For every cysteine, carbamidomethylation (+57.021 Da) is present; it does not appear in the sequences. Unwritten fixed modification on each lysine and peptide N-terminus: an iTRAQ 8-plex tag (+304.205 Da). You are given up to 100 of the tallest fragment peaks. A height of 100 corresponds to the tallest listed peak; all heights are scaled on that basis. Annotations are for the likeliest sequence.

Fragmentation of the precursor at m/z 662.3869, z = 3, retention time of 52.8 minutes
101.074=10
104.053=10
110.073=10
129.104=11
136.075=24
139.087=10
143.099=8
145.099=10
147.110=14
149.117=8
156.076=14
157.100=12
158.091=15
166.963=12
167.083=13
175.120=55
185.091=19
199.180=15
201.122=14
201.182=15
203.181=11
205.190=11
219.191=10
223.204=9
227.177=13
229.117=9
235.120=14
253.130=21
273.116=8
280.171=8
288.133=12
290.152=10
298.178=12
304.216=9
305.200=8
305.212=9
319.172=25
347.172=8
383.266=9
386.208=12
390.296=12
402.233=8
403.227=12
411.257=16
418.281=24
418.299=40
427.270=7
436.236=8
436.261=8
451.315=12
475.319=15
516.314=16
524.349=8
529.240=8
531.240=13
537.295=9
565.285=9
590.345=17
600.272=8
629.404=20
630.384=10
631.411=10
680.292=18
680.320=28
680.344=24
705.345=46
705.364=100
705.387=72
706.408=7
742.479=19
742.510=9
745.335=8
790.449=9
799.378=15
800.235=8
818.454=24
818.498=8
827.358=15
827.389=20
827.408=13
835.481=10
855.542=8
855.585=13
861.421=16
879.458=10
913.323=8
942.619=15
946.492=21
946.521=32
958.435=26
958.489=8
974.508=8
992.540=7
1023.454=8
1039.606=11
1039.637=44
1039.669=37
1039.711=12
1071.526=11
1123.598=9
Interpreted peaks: 175.12 [y1], 403.23 [y3], 516.31 [y4], 629.40 [y5], 742.48 [y6], 1039.64 [y9], 418.30 [b1], 475.32 [b2], 590.35 [b3], 705.36 [b4], 818.45 [b5], 946.52 [b6], 158.09 [y1-NH3], 273.12 [y2-NH3], 386.21 [y3-NH3], 390.30 [a1], 298.18 [internal PSL], 411.26 [internal PSLL], 305.21 [whole tag]
Best candidate: LGDDLQPSLLLLLDR (prob. 0.99)
PTMs: only the fixed ones
Elemental formula: C82[13C]7H153N22[15N]O27
Monoisotopic mass: 1984.1511 Da
Error: -6.2 ppm
Matched intensity: 30%
Cleavages seen: 11 of 14
From protein: TATA-binding protein interacting (TIP20) domain-containing protein (CAND2, M3W9E7)

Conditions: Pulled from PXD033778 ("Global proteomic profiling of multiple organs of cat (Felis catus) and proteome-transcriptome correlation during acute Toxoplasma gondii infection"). Taxonomy: Felis catus. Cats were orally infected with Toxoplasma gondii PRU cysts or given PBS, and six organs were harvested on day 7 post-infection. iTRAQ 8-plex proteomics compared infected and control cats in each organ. Conditions of this sample: time: 7 days post-infection. Proteolysis: trypsin. The peptides were measured on TripleTOF 5600.